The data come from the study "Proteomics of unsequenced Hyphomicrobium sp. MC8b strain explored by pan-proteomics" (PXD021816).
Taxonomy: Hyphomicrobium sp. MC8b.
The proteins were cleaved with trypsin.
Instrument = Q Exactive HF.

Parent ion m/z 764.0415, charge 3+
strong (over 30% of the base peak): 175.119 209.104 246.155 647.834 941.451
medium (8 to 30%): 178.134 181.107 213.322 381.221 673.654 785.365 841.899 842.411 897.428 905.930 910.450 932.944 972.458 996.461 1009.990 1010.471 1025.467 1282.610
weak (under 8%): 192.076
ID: LSAHAQIC[+57.0215]DLRDDQIQNHR
ID confidence: high
Molecular formula: C93H152N34O32S | Precursor error: -0.3 ppm | Explained intensity: 76% | Stretches of unproven order: L1-A3, C8-D9, L10-R11, D13-Q16, N17-H18
Identified fragments: 175.119 is y1, 181.107 is internal-AH-28, 209.104 is internal-AH, 647.834 is y10^2, 673.654 is y16^3, 785.365 is y12^2, 841.899 is y13^2, 897.428 is y14-17^2, 905.930 is y14^2, 910.450 is y7, 932.944 is b16^2, 941.451 is y15^2, 996.461 is b9, 1009.990 is y16^2, 1025.467 is y8